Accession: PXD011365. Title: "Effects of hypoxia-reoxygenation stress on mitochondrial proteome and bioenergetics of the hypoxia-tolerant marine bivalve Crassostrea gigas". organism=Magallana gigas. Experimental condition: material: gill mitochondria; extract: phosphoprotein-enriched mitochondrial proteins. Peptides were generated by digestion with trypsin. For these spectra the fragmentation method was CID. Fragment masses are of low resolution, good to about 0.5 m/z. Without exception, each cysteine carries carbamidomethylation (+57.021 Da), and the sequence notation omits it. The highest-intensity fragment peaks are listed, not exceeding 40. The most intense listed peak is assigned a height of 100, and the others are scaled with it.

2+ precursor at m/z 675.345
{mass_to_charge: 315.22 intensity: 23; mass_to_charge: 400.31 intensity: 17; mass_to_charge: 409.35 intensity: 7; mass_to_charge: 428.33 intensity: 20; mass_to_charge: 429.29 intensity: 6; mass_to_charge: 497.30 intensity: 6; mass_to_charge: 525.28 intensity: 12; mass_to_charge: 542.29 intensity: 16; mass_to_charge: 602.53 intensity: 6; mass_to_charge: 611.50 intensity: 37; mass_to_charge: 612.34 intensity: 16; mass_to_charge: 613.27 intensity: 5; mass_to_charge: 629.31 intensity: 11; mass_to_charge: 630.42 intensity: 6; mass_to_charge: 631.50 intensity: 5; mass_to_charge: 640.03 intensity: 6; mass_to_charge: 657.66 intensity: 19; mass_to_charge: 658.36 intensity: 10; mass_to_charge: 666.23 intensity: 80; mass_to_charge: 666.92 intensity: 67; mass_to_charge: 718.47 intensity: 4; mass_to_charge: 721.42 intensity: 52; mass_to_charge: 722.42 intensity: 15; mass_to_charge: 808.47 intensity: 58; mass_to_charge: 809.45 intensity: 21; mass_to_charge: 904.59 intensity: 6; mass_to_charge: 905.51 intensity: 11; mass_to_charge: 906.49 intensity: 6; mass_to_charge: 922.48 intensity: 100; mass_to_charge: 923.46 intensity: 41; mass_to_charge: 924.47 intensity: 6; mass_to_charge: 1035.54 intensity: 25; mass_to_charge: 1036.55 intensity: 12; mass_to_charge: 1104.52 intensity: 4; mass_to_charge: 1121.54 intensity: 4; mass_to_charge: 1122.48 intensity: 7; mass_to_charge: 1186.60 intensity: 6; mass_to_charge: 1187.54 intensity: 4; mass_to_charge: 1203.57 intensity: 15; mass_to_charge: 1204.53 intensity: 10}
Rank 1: AGWLNSPNTYVK
Match confidence: very high
Alternatives: none close
Molecular formula: C62H92N16O18 | Theoretical neutral mass: 1348.6776 Da | Share of listed intensity explained: 79% | Cleavages seen: 9 of 11 | Observed mass: 1348.675 Da
Annotated peaks: y3 +YVK at 409.35 | y6 +PNT at 721.42 | y7 +S at 808.47 | y8 +N at 922.48 | y9 +L at 1035.54 | y10^2+ +W at 611.50 | y11^2+ +G at 640.03 | b3 +AGW at 315.22 | b4 +L at 428.33 | b5 +N at 542.29 | b6 +S at 629.31 | b10 at 1104.52 | b11 +V at 1203.57 | y8-18 at 904.59 | y8-17 at 905.51 | b5-17 at 525.28 | b11-17 at 1186.60 | a4 at 400.31 | parent-18^2+ at 666.23 | b4 13C at 429.29 | y6 13C at 722.42 | y7 13C at 809.45 | y8-17 13C at 906.49 | y8 13C at 923.46 | y9 13C at 1036.55 | b11-17 13C at 1187.54 | b11 13C at 1204.53